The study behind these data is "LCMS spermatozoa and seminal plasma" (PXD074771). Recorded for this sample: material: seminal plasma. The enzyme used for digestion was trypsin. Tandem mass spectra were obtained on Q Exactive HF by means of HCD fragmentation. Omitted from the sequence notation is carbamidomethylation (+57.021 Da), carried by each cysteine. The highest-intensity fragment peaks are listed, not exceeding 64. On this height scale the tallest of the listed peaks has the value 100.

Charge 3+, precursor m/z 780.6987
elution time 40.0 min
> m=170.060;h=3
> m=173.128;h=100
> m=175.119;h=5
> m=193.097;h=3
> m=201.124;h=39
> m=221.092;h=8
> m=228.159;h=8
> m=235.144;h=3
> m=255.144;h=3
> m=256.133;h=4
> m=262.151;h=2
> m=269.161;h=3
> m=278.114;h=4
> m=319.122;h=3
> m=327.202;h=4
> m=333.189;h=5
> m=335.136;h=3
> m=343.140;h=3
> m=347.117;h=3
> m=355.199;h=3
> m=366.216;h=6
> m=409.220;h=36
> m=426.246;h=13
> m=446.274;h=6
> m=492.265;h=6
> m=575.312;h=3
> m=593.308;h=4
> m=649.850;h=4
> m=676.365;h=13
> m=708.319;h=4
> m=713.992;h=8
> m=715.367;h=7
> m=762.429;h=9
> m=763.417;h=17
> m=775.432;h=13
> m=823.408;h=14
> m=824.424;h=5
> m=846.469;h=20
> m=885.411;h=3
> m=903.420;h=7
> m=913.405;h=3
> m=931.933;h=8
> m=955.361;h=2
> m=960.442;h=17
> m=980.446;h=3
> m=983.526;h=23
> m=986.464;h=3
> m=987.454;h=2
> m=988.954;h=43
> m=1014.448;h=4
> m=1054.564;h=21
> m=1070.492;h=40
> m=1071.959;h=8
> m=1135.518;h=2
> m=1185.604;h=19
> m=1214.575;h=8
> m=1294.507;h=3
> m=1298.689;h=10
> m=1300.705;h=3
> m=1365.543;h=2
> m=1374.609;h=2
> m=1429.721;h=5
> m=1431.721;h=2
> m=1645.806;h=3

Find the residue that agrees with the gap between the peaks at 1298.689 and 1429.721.
gap=131.032; residue=methionine (M); residue mass=131.040

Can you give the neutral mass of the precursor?
Multiplying (m/z − 1.00728) by 3 gives a neutral mass of 2339.074 Da.

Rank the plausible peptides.
1) TVYGGGCSEMLMAHAVTELASR (99%)

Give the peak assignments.
173.128 is a2, 988.954 is y19^2, 1070.492 is y20^2, 201.124 is b2, 409.220 is int(HAVT), 983.526 is y9, 1054.564 is y10, 846.469 is y8, 1185.604 is y11, 960.442 is y18^2, 823.408 is y15^2, 676.365 is y6, 775.432 is y7, 1298.689 is y12, 221.092 is int(YG), 713.992 is y20^3, 931.933 is y17^2, 903.420 is y16^2, 715.367 is y13^2, 446.274 is y4, 492.265 is y9^2, 333.189 is y3, 175.119 is y1, 1429.721 is y13, 649.850 is y12^2, 593.308 is y11^2, 278.114 is int(YGG), 193.097 is int(YG-28), 575.312 is y5, 980.446 is y19-17^2, 1645.806 is y15, 335.136 is int(YGGG), 262.151 is y2